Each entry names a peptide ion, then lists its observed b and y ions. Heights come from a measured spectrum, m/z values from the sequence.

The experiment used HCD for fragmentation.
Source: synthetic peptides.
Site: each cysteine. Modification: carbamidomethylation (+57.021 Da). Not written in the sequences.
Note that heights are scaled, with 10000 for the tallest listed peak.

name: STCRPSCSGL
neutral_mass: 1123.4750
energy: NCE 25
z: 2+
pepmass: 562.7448
mz: [132.102, 189.087, 189.123, 276.155, 345.155, 349.118, 425.171, 436.186, 468.687, 497.197, 505.219, 519.229, 523.218, 602.271, 620.271, 689.304, 776.372, 849.334, 936.403, 993.388, 1037.450]
y: [2805, 4155, 5718, 4319, 64, 315, 1614, 1487, 5156, 10000, 8286, 1294, 294, 624, 6719, 2194, 2069, 5503, 8052, 4675, 67]
label: ["y(1)", "b(2)", "y(2)", "y(3)", "b(6)²⁺", "b(3)", "b(7)²⁺", "y(4)", "b(8)²⁺", "b(9)²⁺", "b(4)", "y(9)²⁺", "y(5)", "b(5)", "y(6)", "b(6)", "y(7)", "b(7)", "y(8)", "b(9)", "y(9)"]

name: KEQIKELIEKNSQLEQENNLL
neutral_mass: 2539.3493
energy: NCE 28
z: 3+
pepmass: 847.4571
mz: [132.102, 245.186, 258.145, 386.203, 499.287, 556.322, 627.382, 730.373, 784.936, 841.478, 869.509, 905.999, 970.028, 982.593, 1034.550, 1091.571, 1111.636, 1148.593]
y: [3499, 7630, 1655, 3185, 3342, 1977, 2426, 2538, 5108, 9982, 2574, 8522, 4026, 3403, 5941, 7885, 2881, 10000]
label: ["y(1)", "y(2)", "b(2)", "b(3)", "b(4)", "b(9)²⁺", "b(5)", "y(6)", "b(13)²⁺", "b(14)²⁺", "b(7)", "b(15)²⁺", "b(16)²⁺", "b(8)", "b(17)²⁺", "b(18)²⁺", "b(9)", "b(19)²⁺"]

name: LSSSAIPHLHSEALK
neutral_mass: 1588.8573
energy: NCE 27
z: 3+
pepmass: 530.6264
mz: [147.113, 201.123, 260.197, 331.234, 375.187, 399.229, 446.225, 460.277, 467.759, 516.285, 547.309, 572.827, 608.346, 651.862, 665.841, 684.367, 695.378, 738.894, 797.452, 934.510, 1031.563]
y: [565, 3003, 232, 145, 107, 121, 518, 97, 605, 7202, 176, 1393, 1577, 2397, 157, 629, 10000, 8135, 661, 304, 4729]
label: ["y(1)", "b(2)", "y(2)", "y(3)", "b(4)", "y(7)²⁺", "b(5)", "y(4)", "y(8)²⁺", "y(9)²⁺", "y(5)", "y(10)²⁺", "y(11)²⁺", "y(12)²⁺", "b(13)²⁺", "y(6)", "y(13)²⁺", "y(14)²⁺", "y(7)", "y(8)", "y(9)"]

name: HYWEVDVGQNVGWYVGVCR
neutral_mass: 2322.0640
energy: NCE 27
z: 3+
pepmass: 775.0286
mz: [301.130, 335.150, 491.239, 548.274, 590.308, 614.773, 664.307, 715.320, 747.370, 753.371, 785.857, 830.347, 929.415, 939.451, 996.472, 1095.540, 1228.538, 1384.628]
y: [898, 718, 3110, 658, 2493, 1113, 3293, 848, 2372, 4736, 1019, 2737, 2422, 1179, 10000, 1179, 1136, 765]
label: ["b(2)", "y(2)", "y(4)", "y(9)²⁺", "y(5)", "b(10)²⁺", "b(11)²⁺", "b(5)", "y(13)²⁺", "y(6)", "b(13)²⁺", "b(6)", "b(7)", "y(7)", "y(8)", "y(9)", "b(10)", "b(12)"]